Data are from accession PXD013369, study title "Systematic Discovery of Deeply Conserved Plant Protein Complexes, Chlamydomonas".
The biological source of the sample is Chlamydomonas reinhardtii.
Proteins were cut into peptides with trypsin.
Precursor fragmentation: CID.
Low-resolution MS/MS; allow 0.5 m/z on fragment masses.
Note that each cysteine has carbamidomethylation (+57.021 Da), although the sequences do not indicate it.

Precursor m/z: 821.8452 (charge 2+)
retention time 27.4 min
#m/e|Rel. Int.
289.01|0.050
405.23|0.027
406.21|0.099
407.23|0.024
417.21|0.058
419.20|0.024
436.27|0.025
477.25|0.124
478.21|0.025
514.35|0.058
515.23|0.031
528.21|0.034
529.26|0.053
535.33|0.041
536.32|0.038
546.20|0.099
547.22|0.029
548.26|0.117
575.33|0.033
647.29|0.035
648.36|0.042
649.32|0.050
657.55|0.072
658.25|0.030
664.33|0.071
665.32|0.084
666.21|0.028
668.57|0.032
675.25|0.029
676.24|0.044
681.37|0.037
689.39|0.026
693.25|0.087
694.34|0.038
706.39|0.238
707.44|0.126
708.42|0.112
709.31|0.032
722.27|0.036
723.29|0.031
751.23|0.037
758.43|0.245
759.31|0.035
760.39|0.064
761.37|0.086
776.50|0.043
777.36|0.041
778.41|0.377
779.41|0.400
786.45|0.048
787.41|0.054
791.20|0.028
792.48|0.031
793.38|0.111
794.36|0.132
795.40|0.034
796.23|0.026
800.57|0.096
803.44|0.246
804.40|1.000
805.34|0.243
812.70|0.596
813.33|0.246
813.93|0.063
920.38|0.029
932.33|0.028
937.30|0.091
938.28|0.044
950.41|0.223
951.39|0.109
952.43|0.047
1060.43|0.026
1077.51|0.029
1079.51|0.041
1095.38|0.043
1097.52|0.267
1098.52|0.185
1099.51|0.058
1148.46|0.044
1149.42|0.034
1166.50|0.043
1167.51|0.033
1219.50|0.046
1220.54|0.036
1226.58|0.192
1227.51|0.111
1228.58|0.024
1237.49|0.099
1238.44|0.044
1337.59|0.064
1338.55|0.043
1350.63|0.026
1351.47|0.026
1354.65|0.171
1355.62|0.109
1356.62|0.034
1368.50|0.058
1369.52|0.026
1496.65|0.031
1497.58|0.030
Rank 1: CQQEFEDGTAAMQK
Certainty: confident
Modifications: only the fixed ones | Monoisotopic mass: 1641.6763 Da | Share of listed intensity explained: 62% | Protein: MI domain-containing protein (CHLRE_17g696250v5, A0A2K3CNL9) | Residues: 1205-1218
Marked peaks: b6-H2O or y8-NH3 804.40, prec-H2O++ 812.70, y10 1097.52, y8-H2O 803.44, y7 706.39, y9 950.41, y11 1226.58, y10 13C 1098.52, y12 1354.65, a6 794.36, y7 13C 707.44, y4 477.25, y5 548.26, y11 13C 1227.51, y12 13C 1355.62, y9 13C 951.39, b11 1237.49, y3 406.21, b4 546.20, b7 937.30, b5 693.25, a5 665.32, y12-NH3 1337.59, b3 417.21, b12 1368.50, b4-NH3 529.26, y6 649.32, b2 289.01, b11-H2O 1219.50, b7 13C 938.28, b10-H2O 1148.46, b11 13C 1238.44, b5-NH3 676.24, b9 1095.38, b10 1166.50, y12-NH3 13C 1338.55, y10-H2O 1079.51, b5 13C 694.34, b4-H2O 528.21, b10 13C 1167.51, b13 1496.65, b13 13C 1497.58, b7-NH3 920.38, b5-H2O 675.25, b4 13C 547.22, y9-H2O 932.33, y7-NH3 689.39, b12-NH3 1351.47, b12 13C 1369.52, y4 13C 478.21, y3 13C 407.23